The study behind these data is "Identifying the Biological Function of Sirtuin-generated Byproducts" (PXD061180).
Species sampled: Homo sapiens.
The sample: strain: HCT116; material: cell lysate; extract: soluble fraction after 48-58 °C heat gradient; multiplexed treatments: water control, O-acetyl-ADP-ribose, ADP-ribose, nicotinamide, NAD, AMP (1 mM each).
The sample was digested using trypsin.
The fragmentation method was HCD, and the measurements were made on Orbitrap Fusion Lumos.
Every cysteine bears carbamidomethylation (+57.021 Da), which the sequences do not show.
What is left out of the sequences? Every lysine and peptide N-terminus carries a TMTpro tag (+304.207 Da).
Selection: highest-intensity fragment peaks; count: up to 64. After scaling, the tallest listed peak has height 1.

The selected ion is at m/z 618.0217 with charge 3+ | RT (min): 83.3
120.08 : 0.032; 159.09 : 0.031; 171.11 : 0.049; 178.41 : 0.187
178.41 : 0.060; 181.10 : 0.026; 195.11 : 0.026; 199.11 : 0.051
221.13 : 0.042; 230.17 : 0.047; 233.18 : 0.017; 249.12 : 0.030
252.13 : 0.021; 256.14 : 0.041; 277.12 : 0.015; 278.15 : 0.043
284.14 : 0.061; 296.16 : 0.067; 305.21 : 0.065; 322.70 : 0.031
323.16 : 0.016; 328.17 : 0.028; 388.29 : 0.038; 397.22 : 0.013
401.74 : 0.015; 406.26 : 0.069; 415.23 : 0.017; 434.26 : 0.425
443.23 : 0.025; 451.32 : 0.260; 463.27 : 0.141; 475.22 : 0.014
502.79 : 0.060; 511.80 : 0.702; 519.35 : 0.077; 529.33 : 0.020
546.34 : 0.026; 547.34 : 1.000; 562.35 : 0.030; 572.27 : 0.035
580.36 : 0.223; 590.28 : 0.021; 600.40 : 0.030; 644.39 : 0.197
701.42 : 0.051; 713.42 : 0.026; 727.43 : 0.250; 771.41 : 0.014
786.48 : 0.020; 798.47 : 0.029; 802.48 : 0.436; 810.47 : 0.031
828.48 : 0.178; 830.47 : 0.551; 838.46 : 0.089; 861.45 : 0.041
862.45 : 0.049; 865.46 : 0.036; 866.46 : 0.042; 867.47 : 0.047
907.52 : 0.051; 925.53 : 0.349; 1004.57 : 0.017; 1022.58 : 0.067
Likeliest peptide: ELPWPPTFEK
Assignment confidence: high, 99%
Elemental formula: C77[13C]14H136N14[15N]4O22 | Intensity explained: 85% | Bonds covered: 9 of 9 | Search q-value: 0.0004 | Source protein: Dipeptidyl peptidase 3 (DPP3, Q9NY33) | Taxon: Homo sapiens | Observed mass: 1851.043 Da
Assignments: imm F (120.08) | imm W (159.09) | int. PT-CO (171.11) | int. PT-H2O (181.10) | int. PP (195.11) | int. PT (199.11) | int. TF-CO (221.13) | int. TF (249.12) | int. PW-CO (256.14) | int. FE (277.12) | int. PPT-H2O (278.15) | int. PW (284.14) | int. PPT (296.16) | cleaved tag (305.21) | int. LPW (397.22) | a1 (406.26) | b1 (434.26) | int. PPTF (443.23) | y1 (451.32) | y5++ (463.27) | int. PTFE (475.22) | y6-H2O++ (502.79) | y6++ (511.80) | a2 (519.35) | b2-H2O (529.33) | b2 (547.34) | y2-H2O (562.35) | int. PPTFE (572.27) | y2 (580.36) | b3 (644.39) | y3 (727.43) | a4 (802.48) | y4-H2O (810.47) | y4 (828.48) | b4 (830.47) | y5-H2O (907.52) | y5 (925.53) | y6-H2O (1004.57) | y6 (1022.58)